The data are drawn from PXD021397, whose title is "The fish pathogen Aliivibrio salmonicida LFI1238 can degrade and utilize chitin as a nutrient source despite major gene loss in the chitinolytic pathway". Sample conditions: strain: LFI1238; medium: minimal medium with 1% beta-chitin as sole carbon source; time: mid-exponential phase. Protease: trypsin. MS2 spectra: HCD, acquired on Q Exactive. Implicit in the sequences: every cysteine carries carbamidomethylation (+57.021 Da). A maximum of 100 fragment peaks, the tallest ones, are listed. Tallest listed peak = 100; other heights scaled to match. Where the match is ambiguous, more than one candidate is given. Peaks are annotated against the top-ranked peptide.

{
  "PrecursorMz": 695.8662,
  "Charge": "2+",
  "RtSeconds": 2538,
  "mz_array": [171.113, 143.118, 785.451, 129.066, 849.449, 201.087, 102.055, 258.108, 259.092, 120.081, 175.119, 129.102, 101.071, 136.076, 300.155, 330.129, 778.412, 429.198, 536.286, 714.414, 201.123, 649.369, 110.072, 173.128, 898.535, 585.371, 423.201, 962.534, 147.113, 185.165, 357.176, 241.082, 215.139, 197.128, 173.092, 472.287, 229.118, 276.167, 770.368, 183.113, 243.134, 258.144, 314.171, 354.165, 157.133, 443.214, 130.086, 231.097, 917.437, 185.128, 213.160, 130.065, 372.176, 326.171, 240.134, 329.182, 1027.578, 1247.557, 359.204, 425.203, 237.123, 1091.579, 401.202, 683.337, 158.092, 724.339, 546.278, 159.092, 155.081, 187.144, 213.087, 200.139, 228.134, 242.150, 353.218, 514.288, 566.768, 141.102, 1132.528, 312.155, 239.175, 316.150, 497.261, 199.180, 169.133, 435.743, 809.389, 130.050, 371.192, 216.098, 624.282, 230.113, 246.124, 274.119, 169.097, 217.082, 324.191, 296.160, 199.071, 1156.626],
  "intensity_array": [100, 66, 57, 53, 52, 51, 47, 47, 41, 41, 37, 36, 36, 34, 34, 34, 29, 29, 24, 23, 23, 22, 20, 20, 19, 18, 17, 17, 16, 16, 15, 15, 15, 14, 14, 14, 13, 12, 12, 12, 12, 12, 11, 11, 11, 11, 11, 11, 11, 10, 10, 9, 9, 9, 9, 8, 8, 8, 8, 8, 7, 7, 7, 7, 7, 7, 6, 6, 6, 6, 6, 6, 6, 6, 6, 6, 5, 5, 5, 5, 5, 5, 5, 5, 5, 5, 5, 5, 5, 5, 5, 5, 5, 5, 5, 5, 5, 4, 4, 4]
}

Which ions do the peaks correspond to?
- y1, 175.119
- y2, 276.167
- y3, 423.201
- y4, 536.286
- y5, 649.369
- y6, 778.412
- y7, 849.449
- y8, 962.534
- y9, 1091.579
- b2, 171.113
- b3, 300.155
- b4, 429.198
- y1-17, 158.092
- y3-64, 359.204
- y4-64, 472.287
- y5-64, 585.371
- y6-64, 714.414
- y7-64, 785.451
- y8-64, 898.535
- y9-64, 1027.578
- y10-64, 1156.626
- a2, 143.118
- a4, 401.202
- internal EIA-18, 296.160
- internal EIA, 314.171
- internal AEE, 330.129
- internal EEI-18, 354.165
- internal EEI, 372.176
- internal AEEI, 443.214
- Imm-E, 102.055

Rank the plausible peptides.
  VAEEIAELIM[+15.9949]TR: 0.99
Likely co-fragmented peptide: GAEVIGISIDSQFSHNAWR (3+), giving b2 129.066, b3 258.108, b4 357.176, y4 546.278, y5 683.337, y6 770.368, y7 917.437, y9 1132.528, y10 1247.557